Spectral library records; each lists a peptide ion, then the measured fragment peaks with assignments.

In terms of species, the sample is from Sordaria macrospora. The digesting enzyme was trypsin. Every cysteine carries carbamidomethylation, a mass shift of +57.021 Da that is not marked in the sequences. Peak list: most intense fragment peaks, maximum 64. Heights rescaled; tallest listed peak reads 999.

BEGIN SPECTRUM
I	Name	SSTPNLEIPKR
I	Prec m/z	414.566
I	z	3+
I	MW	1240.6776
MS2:
86.095,"359" <immonium L/I>
87.056,"33" <immonium N>
101.071,"30"
102.055,"178" <immonium E>
115.087,"29"
129.066,"161"
129.102,"82"
136.076,"59"
143.081,"20"
143.118,"20"
147.076,"231" <a2>
153.102,"42"
157.061,"70" <b2-H2O>
167.081,"59"
171.077,"28" <int ST-H2O>
171.112,"67" <int TP-CO>
175.071,"172" <b2>
175.119,"225" <y1>
189.088,"29" <int ST>
199.108,"63" <int TP>
200.139,"97" <int NL-CO>
200.637,"101" <y3^2+>
212.103,"478" <int PN>
226.155,"31" <int PK>
228.134,"42" <int NL>
230.113,"25"
243.134,"32" <int LE>
257.179,"60" <y4^2+>
258.108,"168" <b3-H2O>
295.141,"38"
301.792,"28"
303.215,"26" <y2>
317.187,"26"
322.862,"273" <y8^3+>
325.186,"114" <int PNL>
358.179,"93"
367.208,"73"
373.550,"40"
378.244,"75" <y6^2+>
383.238,"83" <y3-NH3>
400.266,"712" <y3>
426.237,"22" <int TPNL>
426.750,"27" <y7-NH3^2+>
432.850,"20"
437.203,"51"
454.227,"126" <int PNLE>
475.274,"109" <y8-NH3^2+>
513.349,"392" <y4>
534.314,"89" <y9^2+>
537.268,"53"
547.260,"59"
567.311,"22" <int PNLEI>
606.285,"21"
618.298,"127"
624.380,"21" <y5-H2O>
642.390,"622" <y5>
715.346,"69"
755.476,"495" <y6>
852.494,"55" <y7-NH3>
869.521,"632" <y7>
880.487,"101"
966.563,"999" <y8>
1049.605,"141" <y9-H2O>
1222.661,"49"
END SPECTRUM
Reliability: near certain, 99%

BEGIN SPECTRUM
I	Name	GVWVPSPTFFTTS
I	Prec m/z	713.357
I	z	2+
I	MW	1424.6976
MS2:
106.050,"23" <y1>
120.081,"129" <immonium F>
129.102,"80" <a2>
130.065,"28"
157.097,"93" <b2>
159.092,"999" <immonium W>
175.107,"19" <int TT-CO>
181.096,"28" <int PT-H2O>
185.092,"50" <int PS>
187.086,"170"
189.087,"37" <y2-H2O>
199.108,"38" <int PT>
203.102,"68" <int TT>
207.098,"139" <y2>
226.119,"23"
241.133,"32"
246.109,"14"
249.123,"13" <int TF>
258.160,"177" <int VW-CO>
272.124,"29"
286.157,"58" <int VW>
298.154,"70"
301.842,"18"
308.143,"26" <y3>
325.166,"36" <b3-H2O>
328.165,"64" <int PTF-H2O>
332.162,"14"
343.176,"735" <b3>
346.177,"80" <int PTF>
365.182,"52"
383.190,"67" <int PSPT>
396.189,"14" <int TFF>
414.250,"65" <a4>
415.196,"24"
442.244,"109" <b4>
465.251,"61"
484.257,"14"
493.246,"83" <int PTFF>
502.266,"35"
512.249,"94"
530.260,"78" <int PSPTF>
539.298,"13" <b5>
562.260,"18"
576.280,"65"
594.289,"39" <int PTFFT>
613.297,"13"
649.333,"49"
659.323,"83"
677.331,"157" <int PSPTFF>
695.340,"24" <int PTFFTT>
760.366,"107"
764.359,"49"
776.390,"15"
778.376,"48"
782.366,"21" <y7-H2O>
800.384,"110" <y7>
815.415,"15"
843.399,"41"
861.413,"68"
879.417,"12"
948.449,"48"
966.451,"42" <y9-H2O>
984.471,"168" <y9>
1355.366,"12"
END SPECTRUM
Reliability: near certain, 99%

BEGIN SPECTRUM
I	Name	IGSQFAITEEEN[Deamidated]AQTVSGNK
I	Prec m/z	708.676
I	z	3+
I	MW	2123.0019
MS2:
147.112,"83" <y1>
159.076,"93"
171.113,"74" <b2>
196.836,"81"
203.102,"159" <int TE-CO>
213.086,"148" <int TE-H2O>
219.113,"41" <int FA>
231.096,"317" <int TE>
241.081,"148" <int EE-H2O>
259.091,"184" <int EE>
261.157,"85" <y2>
273.119,"72" <int GSQ>
283.140,"38"
318.177,"203" <y3>
332.196,"39" <int FAI>
342.132,"51" <int TEE-H2O>
345.153,"43"
347.173,"68" <int QFA>
358.190,"105" <y7-H2O^2+>
360.140,"184" <int TEE>
386.204,"88" <b4>
405.209,"999" <y4>
415.236,"49"
420.187,"106" <int GSQF>
473.217,"117"
487.256,"45" <y5-NH3>
488.249,"53"
489.182,"84" <int TEEE>
491.225,"145"
504.279,"359" <y5>
533.270,"104" <b5>
559.291,"106"
569.272,"103"
586.300,"335" <b6-H2O>
604.210,"37"
604.306,"403" <b6>
605.324,"830" <y6>
672.361,"54"
687.344,"83"
698.341,"39"
699.382,"181" <b7-H2O>
705.354,"41"
715.370,"108" <y7-H2O>
716.361,"304" <y7-NH3>
717.392,"307" <b7>
733.383,"621" <y7>
787.375,"41" <y15-H2O^2+>
800.420,"129" <b8-H2O>
804.420,"337" <y8>
816.387,"45"
901.438,"100" <y9-H2O>
902.427,"65" <y9-NH3>
918.456,"126"
919.446,"907" <y9>
929.471,"42" <b9-H2O>
947.487,"44" <b9>
1030.472,"231" <y10-H2O>
1048.495,"355" <y10>
1076.509,"41" <b10>
1142.493,"39"
1159.517,"186" <y11-H2O>
1177.527,"263" <y11>
1288.563,"59" <y12-H2O>
1616.497,"39"
END SPECTRUM
Reliability: near certain, 98%